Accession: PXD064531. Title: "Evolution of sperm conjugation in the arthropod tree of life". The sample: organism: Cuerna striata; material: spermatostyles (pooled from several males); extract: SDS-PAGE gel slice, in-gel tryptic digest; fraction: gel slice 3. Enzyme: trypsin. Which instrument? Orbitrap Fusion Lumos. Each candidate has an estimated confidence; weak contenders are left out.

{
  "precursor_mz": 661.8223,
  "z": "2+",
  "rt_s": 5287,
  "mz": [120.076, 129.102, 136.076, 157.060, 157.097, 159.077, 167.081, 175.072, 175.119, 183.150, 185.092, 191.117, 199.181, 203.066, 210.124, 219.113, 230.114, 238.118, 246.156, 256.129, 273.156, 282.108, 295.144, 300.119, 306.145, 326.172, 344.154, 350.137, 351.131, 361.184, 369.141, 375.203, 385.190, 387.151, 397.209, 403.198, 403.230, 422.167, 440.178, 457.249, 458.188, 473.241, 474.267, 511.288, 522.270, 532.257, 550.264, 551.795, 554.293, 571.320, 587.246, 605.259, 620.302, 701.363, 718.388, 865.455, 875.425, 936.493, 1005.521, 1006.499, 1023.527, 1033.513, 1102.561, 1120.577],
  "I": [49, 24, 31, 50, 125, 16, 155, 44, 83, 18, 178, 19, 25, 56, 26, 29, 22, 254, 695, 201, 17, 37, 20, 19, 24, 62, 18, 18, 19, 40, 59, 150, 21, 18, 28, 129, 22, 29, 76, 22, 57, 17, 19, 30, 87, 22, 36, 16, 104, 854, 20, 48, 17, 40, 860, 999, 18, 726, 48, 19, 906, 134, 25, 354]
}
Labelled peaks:
- 175.119: y1
- 246.156: y2
- 361.184: y3
- 474.267: y4
- 571.320: y5
- 718.388: y6
- 865.455: y7
- 936.493: y8
- 1023.527: y9
- 1120.577: y10
- 203.066: b2
- 300.119: b3
- 387.151: b4
- 458.188: b5
- 605.259: b6
- 344.154: y3-NH3
- 554.293: y5-NH3
- 701.363: y6-NH3
- 1005.521: y9-H2O
- 1006.499: y9-NH3
- 1102.561: y10-H2O
- 282.108: b3-H2O
- 369.141: b4-H2O
- 440.178: b5-H2O
- 587.246: b6-H2O
- 175.072: a2
- 157.097: internal PS-CO
- 159.077: internal SA
- 167.081: internal PS-H2O
- 185.092: internal PS
- 191.117: internal AF-CO
- 219.113: internal AF
- 238.118: internal PSA-H2O
- 256.129: internal PSA
- 295.144: internal FF
- 306.145: internal SAF
- 326.172: internal PLD
- 397.209: internal PLDA
- 403.198: internal PSAF
- 473.241: internal FPLD
- 550.264: internal PSAFF
Plausible peptides:
1) SDPSAFFPLDAR (near certain, 99%)
Monoisotopic mass: 1321.6303 Da
Bond coverage: 10 of 11
Protein: Uncharacterized protein (g.13461, A0A1B6FSX0)
Location: 157-168
Measured neutral mass: 1321.630 Da
Stretches of unproven order: S1-D2